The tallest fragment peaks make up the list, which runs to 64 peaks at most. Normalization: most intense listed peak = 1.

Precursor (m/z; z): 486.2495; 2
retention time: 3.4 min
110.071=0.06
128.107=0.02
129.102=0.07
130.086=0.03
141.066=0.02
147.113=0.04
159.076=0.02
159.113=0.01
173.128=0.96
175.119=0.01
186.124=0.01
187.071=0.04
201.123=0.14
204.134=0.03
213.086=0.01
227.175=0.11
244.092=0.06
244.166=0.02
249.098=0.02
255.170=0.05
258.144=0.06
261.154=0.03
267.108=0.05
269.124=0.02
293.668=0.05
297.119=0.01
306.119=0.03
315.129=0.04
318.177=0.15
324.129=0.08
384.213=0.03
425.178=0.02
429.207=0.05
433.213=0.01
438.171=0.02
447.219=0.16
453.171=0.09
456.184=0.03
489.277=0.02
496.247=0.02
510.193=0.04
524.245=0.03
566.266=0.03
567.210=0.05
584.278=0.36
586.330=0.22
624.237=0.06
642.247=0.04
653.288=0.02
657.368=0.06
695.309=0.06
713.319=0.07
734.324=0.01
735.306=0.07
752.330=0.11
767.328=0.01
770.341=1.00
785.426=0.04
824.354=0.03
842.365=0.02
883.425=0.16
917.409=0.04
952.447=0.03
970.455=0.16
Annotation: a2 159.076; y1 175.119; b2 187.071; b3 244.092; y6^2 293.668; b4-H2O 297.119; b4 315.129; y9-H2O^2 384.213; y5 489.277; y6 586.330; y7 657.368; y9 785.426; y10-NH3 883.425
Possible sequences:
1. ADGAAPGVASR, probability 0.90
Modifications: none
Backbone bonds with an ion: 6 of 10
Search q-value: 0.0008
Order not shown by the fragments: A1-D2, G7-S10

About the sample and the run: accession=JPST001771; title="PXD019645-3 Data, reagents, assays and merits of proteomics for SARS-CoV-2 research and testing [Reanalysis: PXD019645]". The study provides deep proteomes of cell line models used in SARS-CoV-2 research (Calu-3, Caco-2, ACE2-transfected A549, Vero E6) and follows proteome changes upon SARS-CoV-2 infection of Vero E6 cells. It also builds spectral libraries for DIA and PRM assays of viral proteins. Recorded for this sample: material: cells. The peptides come from proteins digested with trypsin. Measurements were performed with Orbitrap Fusion Lumos as the instrument.